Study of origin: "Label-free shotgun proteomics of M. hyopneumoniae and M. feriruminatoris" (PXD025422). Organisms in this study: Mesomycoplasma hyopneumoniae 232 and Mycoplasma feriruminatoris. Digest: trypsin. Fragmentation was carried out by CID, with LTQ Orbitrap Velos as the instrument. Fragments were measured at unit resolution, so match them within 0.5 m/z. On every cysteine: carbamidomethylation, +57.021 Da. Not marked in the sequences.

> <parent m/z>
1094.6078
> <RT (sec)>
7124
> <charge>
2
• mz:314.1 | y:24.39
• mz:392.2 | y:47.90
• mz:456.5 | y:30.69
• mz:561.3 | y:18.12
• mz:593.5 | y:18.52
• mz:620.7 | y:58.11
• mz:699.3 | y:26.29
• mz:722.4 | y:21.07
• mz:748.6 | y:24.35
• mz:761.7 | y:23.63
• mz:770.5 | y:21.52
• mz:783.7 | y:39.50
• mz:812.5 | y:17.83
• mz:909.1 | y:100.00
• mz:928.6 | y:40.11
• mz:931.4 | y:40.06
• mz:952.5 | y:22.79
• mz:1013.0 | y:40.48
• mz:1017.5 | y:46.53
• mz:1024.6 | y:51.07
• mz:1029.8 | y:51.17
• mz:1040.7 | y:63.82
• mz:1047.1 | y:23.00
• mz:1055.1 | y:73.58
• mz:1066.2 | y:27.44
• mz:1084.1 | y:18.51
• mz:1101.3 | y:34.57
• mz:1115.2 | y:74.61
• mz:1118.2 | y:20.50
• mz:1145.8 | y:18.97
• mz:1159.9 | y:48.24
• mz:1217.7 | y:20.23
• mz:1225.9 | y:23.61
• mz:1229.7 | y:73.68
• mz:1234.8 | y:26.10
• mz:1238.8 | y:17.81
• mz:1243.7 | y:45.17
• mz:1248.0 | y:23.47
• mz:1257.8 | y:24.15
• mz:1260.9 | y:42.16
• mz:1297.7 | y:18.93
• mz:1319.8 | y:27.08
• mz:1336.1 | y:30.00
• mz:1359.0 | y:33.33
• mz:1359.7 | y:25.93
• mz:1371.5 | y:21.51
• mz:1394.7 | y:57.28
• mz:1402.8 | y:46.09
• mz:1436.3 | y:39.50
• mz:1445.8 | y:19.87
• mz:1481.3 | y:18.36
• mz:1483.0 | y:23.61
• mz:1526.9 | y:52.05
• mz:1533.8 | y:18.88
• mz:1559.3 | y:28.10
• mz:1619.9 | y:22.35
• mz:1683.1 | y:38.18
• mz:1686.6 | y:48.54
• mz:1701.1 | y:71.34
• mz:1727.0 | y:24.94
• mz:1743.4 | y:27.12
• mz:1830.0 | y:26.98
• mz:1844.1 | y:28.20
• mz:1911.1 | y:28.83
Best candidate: NPFSLATVESLTGGALAAEIVK (prob. 65%)
Precursor neutral mass: 2187.201 Da
Fragment annotation:
  812.5 b8-H2O
  928.6 y10
  1029.8 y11
  1159.9 b11
  1229.7 y13
  1260.9 b12
  1359.0 y14
  1445.8 b15
  1683.1 b18-H2O
  1701.1 b18
  1743.4 y18
  1830.0 b19 or y19